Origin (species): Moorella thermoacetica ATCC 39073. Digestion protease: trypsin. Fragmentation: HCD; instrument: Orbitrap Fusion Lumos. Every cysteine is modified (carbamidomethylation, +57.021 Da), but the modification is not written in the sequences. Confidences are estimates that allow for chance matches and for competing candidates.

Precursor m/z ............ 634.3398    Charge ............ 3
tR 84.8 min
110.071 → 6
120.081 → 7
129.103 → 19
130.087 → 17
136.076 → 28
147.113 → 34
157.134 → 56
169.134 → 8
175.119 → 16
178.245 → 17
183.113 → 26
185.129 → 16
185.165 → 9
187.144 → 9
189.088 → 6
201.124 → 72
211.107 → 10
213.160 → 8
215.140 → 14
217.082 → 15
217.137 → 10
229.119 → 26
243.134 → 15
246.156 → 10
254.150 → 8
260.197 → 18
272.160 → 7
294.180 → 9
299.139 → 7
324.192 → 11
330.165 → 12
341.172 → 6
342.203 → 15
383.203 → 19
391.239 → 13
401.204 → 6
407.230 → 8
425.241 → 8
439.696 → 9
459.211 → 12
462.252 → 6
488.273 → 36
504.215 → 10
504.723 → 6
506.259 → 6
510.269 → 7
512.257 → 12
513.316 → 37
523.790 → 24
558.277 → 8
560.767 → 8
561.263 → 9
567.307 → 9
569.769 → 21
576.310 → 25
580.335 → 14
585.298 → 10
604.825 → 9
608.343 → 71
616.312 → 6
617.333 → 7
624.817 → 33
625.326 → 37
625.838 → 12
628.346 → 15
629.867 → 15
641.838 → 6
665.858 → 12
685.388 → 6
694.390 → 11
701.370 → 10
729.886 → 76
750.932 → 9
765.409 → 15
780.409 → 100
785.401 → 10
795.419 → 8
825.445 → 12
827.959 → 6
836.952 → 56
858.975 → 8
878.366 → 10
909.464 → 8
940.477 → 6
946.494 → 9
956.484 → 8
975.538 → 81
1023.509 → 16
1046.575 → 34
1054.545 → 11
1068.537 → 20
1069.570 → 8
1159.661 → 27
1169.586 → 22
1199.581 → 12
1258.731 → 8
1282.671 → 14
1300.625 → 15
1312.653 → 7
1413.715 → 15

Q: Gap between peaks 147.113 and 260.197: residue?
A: Gap 113.084: leucine or isoleucine (L/I), residue mass 113.084.

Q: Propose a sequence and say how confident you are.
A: EVLTGADIRPTIEDMIK
Assignment confidence: very strong, 98%
Other candidates: none in contention

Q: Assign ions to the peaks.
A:
  129.103 y1-18
  130.087 y1-17
  147.113 y1
  201.124 a2
  211.107 b2-18
  229.119 b2
  254.150 int. LTG-18
  260.197 y2
  272.160 int. LTG
  324.192 b3-18
  342.203 b3
  391.239 y3
  425.241 b4-18
  459.211 int. TIED
  608.343 y10^2+
  665.858 y11^2+
  701.370 y12^2+
  729.886 y13^2+
  780.409 y14^2+
  836.952 y15^2+
  946.494 y8